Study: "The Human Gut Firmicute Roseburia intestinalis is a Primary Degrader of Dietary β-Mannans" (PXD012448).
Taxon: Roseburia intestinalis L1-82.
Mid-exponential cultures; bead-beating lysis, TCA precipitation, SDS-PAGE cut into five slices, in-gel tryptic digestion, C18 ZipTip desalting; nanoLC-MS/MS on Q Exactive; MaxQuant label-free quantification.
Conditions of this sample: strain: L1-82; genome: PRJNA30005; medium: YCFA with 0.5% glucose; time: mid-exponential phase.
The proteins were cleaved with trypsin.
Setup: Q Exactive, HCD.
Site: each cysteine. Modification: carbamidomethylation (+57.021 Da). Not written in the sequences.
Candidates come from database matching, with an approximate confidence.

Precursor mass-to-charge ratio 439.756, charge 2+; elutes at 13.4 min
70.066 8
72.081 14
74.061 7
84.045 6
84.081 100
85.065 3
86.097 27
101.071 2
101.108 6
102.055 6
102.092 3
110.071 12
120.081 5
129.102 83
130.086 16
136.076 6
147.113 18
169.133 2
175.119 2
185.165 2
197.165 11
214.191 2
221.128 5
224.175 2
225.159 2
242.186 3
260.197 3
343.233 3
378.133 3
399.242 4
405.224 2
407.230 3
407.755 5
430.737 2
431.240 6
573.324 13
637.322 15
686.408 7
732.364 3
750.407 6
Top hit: KITEM[+15.9949]LK (very high)
Modifications: oxidation on M5
Calculated monoisotopic mass: 877.4943 Da
Cleavages seen: 6 of 6
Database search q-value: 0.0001
Source protein: 3-methyl-2-oxobutanoate hydroxymethyltransferase (panB, C7GCJ1)
Residues: 193-199
Taxon: Roseburia intestinalis
Residues the ladder does not order: none
Fragment annotation: 74.061 T immonium, 84.045 E-H2O immonium, 84.081 K-NH3 immonium, 86.097 L/I immonium, 101.108 a1, 102.055 E immonium, 129.102 y1-H2O, 130.086 y1-NH3, 147.113 y1, 214.191 a2, 224.175 b2-H2O, 225.159 b2-NH3, 242.186 b2, 260.197 y2, 343.233 b3, 378.133 int. TEM[+15.9949], 407.230 y3, 407.755 p-CH4SO^2, 431.240 p-NH3^2, 573.324 y5-CH4SO, 637.322 y5, 686.408 y6-CH4SO, 750.407 y6